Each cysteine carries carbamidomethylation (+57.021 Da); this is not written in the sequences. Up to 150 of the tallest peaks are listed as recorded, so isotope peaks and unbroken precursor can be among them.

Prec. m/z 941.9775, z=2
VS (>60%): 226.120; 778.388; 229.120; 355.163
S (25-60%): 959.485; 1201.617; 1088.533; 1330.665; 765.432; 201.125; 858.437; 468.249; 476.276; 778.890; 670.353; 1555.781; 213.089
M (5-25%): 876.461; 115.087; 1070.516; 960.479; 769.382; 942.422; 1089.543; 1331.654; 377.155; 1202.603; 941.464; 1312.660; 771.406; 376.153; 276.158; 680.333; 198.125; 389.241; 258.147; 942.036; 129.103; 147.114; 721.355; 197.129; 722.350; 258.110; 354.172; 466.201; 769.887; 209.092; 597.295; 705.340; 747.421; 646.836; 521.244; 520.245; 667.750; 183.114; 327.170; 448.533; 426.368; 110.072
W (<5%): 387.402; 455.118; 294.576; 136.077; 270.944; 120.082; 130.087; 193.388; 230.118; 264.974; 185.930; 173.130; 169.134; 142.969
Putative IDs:
1. VEVPQELETSTGHSLEK | 99%
PTMs: none | Calculated monoisotopic mass: 1881.9320 Da | Error: +4.5 ppm | Bond coverage: 13 of 16 | Protein's organism: Homo sapiens | Neutral mass: 1881.940 Da | Residues whose order the peaks leave open: V1-E2, P4-Q5, G12-H13
Peak assignments:
ion	m/z
imm. H	110.07
y1-H2O	129.10
y1-NH3	130.09
y1	147.11
int. VP-CO	169.13
int. VP	197.13
int. PQ-CO	198.13
a2	201.13
int. PQ	226.12
b2	229.12
int. QE-CO	230.12
int. QE	258.11
y2-H2O	258.15
y2	276.16
int. PQE	355.16
y3	389.24
int. PQEL	468.25
y4	476.28
int. PQELE	597.30
y6	670.35
y13-NH3++	721.36
y14-H2O++	769.38
y14-H2O++ isotope	769.89
y7	771.41
y14++	778.39
y14++ isotope	778.89
y8	858.44
y9	959.49
y10-H2O	1070.52
y10	1088.53
y10 isotope	1089.54
y11	1201.62
y12-H2O	1312.66
y12	1330.67
y14	1555.78

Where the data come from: Sample organism: Homo sapiens. Peptides were fragmented with HCD.